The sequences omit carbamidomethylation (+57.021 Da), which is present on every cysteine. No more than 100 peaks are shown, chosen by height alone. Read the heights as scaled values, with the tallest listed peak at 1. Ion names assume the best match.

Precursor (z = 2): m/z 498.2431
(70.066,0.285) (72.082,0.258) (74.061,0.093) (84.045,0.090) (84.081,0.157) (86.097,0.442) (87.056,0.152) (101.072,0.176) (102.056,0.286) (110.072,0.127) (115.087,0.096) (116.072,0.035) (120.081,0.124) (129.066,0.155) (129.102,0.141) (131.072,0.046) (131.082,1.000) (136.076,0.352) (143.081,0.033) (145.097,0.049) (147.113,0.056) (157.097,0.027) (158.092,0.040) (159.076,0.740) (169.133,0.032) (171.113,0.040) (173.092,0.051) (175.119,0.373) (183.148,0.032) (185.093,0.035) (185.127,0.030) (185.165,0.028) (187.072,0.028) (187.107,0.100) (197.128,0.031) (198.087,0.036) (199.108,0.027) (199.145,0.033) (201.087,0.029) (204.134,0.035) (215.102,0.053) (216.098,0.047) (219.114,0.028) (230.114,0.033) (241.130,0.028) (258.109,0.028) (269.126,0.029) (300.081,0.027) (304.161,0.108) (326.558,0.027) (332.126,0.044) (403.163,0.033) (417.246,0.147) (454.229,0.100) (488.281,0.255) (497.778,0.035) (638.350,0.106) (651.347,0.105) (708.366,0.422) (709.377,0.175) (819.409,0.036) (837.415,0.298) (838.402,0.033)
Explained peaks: 175.119 = y1, 304.161 = y2, 417.246 = y3, 488.281 = y4, 651.347 = y5, 708.366 = y6, 837.415 = y7, 159.076 = b2, 158.092 = y1-NH3, 131.082 = a2, 173.092 = internal-AE-CO, 185.127 = internal-AI, 187.072 = internal-EG, 201.087 = internal-AE, 258.109 = internal-AEG, 84.045 = immonium E-H2O, 86.097 = immonium L/I, 102.056 = immonium E, 136.076 = immonium Y
First choice: SAEGYAIER (99%)
Elemental formula: C42H66N12O16
Monoisotopic mass: 994.4720 Da
Precursor error: -0.3 ppm
Bond coverage: 7 of 8
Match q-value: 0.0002
Precursor neutral mass: 994.472 Da
Residues whose order the peaks leave open: S1-A2

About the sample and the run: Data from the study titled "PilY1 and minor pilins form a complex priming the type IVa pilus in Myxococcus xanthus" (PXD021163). The sample was taken from Myxococcus xanthus DK 1622. Conditions of this sample: strain: DK1622 derivative. Digest: trypsin. What were the spectra measured on? Q Exactive.